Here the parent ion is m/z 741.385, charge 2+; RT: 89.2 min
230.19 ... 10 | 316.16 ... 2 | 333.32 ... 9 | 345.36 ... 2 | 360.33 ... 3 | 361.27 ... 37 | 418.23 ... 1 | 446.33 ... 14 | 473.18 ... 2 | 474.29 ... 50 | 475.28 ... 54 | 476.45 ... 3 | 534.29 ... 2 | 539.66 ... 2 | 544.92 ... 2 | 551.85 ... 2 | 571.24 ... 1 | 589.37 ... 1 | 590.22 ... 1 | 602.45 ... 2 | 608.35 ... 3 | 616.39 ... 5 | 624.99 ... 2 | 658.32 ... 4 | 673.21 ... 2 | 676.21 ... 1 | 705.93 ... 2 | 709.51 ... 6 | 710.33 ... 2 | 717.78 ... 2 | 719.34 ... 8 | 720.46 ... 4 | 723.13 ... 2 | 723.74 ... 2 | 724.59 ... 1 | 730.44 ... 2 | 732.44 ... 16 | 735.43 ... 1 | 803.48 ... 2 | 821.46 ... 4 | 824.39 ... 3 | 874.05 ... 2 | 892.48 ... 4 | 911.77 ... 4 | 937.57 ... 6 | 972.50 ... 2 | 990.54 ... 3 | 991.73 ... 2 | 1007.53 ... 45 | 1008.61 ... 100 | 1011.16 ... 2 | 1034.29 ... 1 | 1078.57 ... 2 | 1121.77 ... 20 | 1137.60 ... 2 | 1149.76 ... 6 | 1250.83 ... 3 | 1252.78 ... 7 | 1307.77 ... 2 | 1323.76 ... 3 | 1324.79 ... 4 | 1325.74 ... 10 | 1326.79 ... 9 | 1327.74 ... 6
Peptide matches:
#1 (+229.16)-MIPSYADAATGR	very high, 99%
Mods: a TMT 6/10/11-plex tag on the N-terminus
Chemical formula: C61[13C]4H105N16[15N]O20S
Monoisotopic mass: 1480.7547 Da
Intensity explained: 73%
Cleavages seen: 10 of 11
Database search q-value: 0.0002
Precursor neutral mass: 1480.755 Da
Order taken from the database: P3-S4
Explained peaks: y10 (1008.61), y5 (475.28), b2 (474.29), b7 (1007.53), b1 (361.27), y11 (1121.77), parent-H2O(2+) (732.44), a2 (446.33), y3 or a1 (333.32), b9 (1149.76), b4 (658.32), b5 (821.46), b6 (892.48), b10 (1250.83), y5+i (476.45), y8 (824.39), y3-NH3 (316.16), b11 (1307.77), b8 (1078.57)

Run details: The sample was obtained from Paratrimastix pyriformis. Sample conditions: material: cells; tmt channels: differential centrifugation subcellular fractions (LOPIT). The proteins underwent trypsin digestion. Fragment spectra were generated by CID and measured on Orbitrap Fusion. Fragments were measured at unit resolution, so match them within 0.5 m/z.